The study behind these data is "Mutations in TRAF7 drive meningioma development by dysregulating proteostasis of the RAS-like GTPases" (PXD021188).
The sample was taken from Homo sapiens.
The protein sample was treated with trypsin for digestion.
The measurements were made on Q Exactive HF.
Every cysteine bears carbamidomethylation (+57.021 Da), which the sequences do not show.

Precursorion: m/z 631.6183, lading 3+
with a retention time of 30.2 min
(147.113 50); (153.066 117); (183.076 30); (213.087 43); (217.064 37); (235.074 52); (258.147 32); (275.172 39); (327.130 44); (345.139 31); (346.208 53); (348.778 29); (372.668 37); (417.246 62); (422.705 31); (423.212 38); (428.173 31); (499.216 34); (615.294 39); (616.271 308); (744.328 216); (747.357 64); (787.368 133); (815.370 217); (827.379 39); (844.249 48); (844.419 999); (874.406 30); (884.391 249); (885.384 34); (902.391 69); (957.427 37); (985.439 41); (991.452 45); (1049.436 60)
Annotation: y1 +K = 147.11, y2 +Q = 275.17, y3 +A = 346.21, y4 +A = 417.25, y7 +DNT = 747.36, y8 +P = 844.42, y8 2+ = 422.71, y9 +M(ox) = 991.45, b5 = 616.27, b6 +Q = 744.33, b6 2+ = 372.67, b7 +A = 815.37, b8 +S = 902.39, b9 +M(ox) = 1049.44, y2-NH3 = 258.15, y8-NH3 = 827.38, b8-H2O = 884.39, b9-CH4SO = 985.44, a7 = 787.37, a8 = 874.41, PD internal = 213.09, SM(ox)-H2O internal = 217.06, SM(ox) internal = 235.07, PDN internal = 327.13, TDQ internal = 345.14, PDNTA internal = 499.22
Best match: ERNTDQASM(ox)PDNTAAQK
Confidence: almost certain
Other contenders: none
Precursor error: +0.0 ppm; Intensity explained: 88%; Bond coverage: 10 of 16; Neutral mass: 1891.833 Da